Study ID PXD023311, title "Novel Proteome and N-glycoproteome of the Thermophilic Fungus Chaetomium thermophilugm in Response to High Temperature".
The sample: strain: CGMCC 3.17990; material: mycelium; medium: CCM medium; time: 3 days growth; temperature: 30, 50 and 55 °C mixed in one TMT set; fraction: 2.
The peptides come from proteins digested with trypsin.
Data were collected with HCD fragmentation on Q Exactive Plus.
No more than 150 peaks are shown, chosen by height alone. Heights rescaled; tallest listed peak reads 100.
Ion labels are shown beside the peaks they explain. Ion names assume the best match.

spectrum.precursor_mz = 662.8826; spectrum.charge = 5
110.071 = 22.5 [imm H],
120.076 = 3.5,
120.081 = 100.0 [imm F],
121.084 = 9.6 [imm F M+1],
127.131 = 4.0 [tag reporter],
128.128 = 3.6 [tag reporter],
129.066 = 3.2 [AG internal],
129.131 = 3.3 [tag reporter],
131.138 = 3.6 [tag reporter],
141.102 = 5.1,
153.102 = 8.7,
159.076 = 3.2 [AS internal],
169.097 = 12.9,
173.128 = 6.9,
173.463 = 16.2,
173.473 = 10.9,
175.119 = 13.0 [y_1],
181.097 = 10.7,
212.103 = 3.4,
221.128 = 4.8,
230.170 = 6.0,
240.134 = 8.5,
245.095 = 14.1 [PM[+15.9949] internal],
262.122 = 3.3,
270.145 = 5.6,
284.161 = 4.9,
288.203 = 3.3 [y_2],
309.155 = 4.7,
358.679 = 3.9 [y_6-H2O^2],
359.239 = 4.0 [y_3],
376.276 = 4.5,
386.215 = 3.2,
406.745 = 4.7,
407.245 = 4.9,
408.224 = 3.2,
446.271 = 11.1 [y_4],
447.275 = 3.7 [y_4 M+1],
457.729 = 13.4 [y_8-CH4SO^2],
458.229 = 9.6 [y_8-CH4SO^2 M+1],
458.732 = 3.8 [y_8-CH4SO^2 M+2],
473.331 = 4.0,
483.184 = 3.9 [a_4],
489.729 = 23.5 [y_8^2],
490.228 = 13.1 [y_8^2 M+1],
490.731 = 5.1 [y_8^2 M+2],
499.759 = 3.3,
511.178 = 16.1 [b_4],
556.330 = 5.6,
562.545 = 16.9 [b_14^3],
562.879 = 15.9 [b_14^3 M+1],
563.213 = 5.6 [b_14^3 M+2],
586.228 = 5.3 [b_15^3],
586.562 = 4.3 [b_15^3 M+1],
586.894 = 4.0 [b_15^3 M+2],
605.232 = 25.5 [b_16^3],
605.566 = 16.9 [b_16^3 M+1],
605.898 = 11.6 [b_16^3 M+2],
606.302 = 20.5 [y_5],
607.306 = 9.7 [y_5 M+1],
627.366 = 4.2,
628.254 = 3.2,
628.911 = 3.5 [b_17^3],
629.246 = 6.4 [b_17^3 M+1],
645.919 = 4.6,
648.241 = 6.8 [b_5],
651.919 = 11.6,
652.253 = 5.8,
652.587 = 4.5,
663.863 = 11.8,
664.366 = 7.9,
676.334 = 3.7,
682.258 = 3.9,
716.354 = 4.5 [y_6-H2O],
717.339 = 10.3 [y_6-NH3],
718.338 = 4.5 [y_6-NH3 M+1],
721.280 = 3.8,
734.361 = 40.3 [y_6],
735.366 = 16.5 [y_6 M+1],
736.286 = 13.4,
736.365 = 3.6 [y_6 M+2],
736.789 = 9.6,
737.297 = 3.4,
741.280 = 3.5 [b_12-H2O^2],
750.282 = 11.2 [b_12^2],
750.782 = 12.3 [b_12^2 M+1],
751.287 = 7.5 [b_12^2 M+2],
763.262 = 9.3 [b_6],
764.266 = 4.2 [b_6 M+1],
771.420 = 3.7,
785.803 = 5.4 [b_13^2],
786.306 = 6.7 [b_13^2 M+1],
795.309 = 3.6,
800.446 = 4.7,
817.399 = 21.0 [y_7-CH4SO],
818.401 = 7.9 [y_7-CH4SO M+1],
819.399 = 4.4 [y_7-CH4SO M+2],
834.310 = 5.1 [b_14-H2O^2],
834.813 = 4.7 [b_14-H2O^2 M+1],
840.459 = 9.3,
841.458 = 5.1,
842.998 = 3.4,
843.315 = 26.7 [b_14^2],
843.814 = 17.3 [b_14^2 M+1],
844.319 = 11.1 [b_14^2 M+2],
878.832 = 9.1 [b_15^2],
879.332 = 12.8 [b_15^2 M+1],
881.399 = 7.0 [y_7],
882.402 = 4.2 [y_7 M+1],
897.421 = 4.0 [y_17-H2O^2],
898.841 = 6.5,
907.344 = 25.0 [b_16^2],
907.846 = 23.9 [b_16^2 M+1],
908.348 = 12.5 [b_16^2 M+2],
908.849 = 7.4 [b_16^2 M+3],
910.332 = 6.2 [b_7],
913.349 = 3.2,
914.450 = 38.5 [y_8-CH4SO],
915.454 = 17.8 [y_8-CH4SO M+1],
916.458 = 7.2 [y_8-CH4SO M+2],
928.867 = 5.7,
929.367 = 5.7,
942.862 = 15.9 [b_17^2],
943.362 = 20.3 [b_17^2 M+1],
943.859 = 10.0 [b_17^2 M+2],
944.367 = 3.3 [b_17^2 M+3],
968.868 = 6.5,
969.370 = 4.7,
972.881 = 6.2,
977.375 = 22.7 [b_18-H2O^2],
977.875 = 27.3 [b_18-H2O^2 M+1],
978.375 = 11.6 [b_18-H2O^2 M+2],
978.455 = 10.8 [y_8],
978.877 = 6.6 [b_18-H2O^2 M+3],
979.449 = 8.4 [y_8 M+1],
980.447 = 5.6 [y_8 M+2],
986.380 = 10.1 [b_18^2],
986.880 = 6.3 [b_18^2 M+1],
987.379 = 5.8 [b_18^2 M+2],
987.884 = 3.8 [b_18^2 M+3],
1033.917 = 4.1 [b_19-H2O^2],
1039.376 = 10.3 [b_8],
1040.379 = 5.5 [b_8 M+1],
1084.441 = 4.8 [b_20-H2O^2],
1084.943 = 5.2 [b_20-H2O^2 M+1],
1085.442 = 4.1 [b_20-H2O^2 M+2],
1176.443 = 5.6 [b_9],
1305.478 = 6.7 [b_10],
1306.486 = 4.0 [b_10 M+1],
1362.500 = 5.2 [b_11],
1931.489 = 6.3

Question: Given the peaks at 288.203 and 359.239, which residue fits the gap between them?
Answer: A gap of 71.036 fits alanine (A), residue mass 71.037.

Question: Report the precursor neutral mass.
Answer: The neutral mass is 3309.377 Da, from (m/z − 1.00728) × 5.

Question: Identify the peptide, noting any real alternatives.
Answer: [+42.0106]-SDEHHDFEHEGHADAGASLTFPM[+15.9949]QC[+57.0215]SALR
Chance of being right: 99%
Other possibilities: n/a

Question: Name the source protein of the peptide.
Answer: Eukaryotic translation initiation factor 5A (CTHT_0029800, G0S8G5, Chaetomium thermophilum), residues 2 to 30.